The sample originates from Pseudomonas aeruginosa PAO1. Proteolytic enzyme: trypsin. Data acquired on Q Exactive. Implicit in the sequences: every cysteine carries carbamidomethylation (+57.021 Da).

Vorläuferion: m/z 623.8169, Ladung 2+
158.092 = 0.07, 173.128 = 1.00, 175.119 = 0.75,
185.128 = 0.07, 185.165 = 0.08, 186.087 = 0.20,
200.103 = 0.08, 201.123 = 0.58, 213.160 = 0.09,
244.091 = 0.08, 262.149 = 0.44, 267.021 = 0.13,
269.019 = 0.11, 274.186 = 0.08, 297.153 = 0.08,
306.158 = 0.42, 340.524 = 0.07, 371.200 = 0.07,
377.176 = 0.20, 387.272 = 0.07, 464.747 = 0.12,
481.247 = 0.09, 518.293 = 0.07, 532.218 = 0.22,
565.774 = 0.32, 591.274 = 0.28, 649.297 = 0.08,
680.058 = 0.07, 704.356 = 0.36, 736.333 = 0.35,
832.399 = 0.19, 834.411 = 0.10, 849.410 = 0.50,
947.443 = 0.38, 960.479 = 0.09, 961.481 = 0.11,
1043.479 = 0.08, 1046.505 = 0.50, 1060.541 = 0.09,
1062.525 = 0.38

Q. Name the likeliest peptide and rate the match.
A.
- TVVDQLVDDSR [0.99]

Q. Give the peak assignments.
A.
y(1)-NH3: 158.092
a(2): 173.128
y(1): 175.119
int. LV-CO: 185.165
b(2): 201.123
int. LV: 213.160
int. DQ: 244.091
y(2): 262.149
y(3): 377.176
y(5): 591.274
y(6): 704.356
y(8): 947.443
y(9): 1046.505

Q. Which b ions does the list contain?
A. b2.

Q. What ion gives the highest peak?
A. Identity of m/z 173.128: a(2) - the first 2 residues (TV), charge 1+, minus CO.

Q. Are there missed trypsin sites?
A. Missed cleavages: none.

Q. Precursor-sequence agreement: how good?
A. From the calculated m/z, 623.8173, an error of -0.7 ppm follows.